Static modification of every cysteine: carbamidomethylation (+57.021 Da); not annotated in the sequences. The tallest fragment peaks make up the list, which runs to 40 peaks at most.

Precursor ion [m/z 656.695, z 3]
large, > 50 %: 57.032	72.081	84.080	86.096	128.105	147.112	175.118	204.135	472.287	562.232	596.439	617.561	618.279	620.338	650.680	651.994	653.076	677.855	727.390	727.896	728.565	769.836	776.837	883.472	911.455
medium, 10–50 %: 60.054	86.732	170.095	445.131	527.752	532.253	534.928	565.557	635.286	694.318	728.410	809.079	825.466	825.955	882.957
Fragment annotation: 147.112 (y_1), 204.135 (y_2), 620.338 (b_11++), 677.855 (b_12++), 727.390 (b_13++), 825.466 (b_15++), 882.957 (b_16++), 650.680 (p-H2O+++), 72.081 (imm. V), 84.080 (imm. K-NH3), 86.096 (imm. L/I), 727.896 (b_13++ M+1)
Putative IDs:
  RLDGTNVLVRDDVPVDGK (confidence 90%)
PTMs: none | Intensity explained: 34% | Bond coverage: 6 of 17 | From protein: Dihydroxyacetone kinase (dhaK, I3R503) | Precursor neutral mass: 1967.063 Da

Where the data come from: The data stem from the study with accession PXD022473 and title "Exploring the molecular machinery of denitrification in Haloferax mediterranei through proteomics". The sample was sourced from Haloferax mediterranei ATCC 33500. Conditions of this sample: strain: R-4 (ATCC 33500); material: membrane fraction (detergent micelles); genotype: wild type; treatment: anaerobic with 50 mM nitrate (denitrifying); time: 6 days anaerobic incubation; medium: 20% salt water with 0.5% yeast extract; extract: Triton X-100 solubilised membrane proteins; method: reversed-phase peptide LC, positive ESI QTOF, Auto MS/MS. The peptides come from proteins digested with trypsin. Frag. method: CID.